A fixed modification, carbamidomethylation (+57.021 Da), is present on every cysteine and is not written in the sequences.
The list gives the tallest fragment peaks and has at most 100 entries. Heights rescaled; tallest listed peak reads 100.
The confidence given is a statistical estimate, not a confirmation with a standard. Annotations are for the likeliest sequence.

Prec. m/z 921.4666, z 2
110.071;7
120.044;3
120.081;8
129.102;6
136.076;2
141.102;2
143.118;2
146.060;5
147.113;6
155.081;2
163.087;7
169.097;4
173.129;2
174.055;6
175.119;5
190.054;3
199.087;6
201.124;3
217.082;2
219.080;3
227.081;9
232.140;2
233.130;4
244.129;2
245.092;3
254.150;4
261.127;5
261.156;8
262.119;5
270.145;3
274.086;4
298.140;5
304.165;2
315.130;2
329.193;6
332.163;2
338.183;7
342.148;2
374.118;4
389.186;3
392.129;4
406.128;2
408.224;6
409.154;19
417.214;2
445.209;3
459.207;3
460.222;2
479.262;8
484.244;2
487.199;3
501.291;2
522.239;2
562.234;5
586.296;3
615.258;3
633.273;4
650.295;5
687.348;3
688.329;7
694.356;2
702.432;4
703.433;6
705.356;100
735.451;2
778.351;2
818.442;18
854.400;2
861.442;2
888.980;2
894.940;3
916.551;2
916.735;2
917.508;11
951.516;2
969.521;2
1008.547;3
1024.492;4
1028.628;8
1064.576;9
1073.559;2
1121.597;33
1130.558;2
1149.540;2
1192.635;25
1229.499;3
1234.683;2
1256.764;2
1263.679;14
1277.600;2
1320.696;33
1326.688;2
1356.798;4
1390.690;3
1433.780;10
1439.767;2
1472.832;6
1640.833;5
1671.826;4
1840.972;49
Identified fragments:
120.081,immonium F
129.102,y1-H2O
147.113,y1
163.087,a1
219.080,internal AM[Oxidation]
233.130,internal M[Oxidation]L-CO
244.129,y2-NH3
261.127,internal M[Oxidation]L
261.156,y2
262.119,b2
298.140,internal PEA
304.165,internal GFV
332.163,internal AM[Oxidation]L
389.186,internal AM[Oxidation]LG
408.224,y3
409.154,b3
445.209,internal PEAF
479.262,y4
522.239,b4
586.296,b6-CH4SO
650.295,b6
687.348,y6-H2O
688.329,y6-NH3
705.356,y6
778.351,b8
818.442,y7
917.508,y8
1024.492,b10
1064.576,y9
1121.597,y10
1192.635,y11
1263.679,y12
1320.696,y13
1433.780,y14
Shortlist:
  W[Trp->Kynurenin]AM[Oxidation]LGAAGFVIPEAFNK	very likely, 90%
Modified residues: oxidation to kynurenine on W1 and oxidation on M3
Theoretical neutral mass: 1840.9182 Da
Error: +0.2 ppm
Measured neutral mass: 1840.919 Da
Residues the ladder does not order: W1-A2, P12-E13

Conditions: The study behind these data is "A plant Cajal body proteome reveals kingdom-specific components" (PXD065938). The sample analysed here came from Nicotiana benthamiana. Sample details: material: leaf nuclear fractions and isolated Cajal bodies; extract: fluorescence-activated sorted nuclei and particles, crosslink reversed; method: label-free, Orbitrap Exploris 480, top20 HCD; pooled peak list. Protease for the digest: trypsin. Processing: isotope clusters collapsed and converted to charge 1; other peaks left as measured.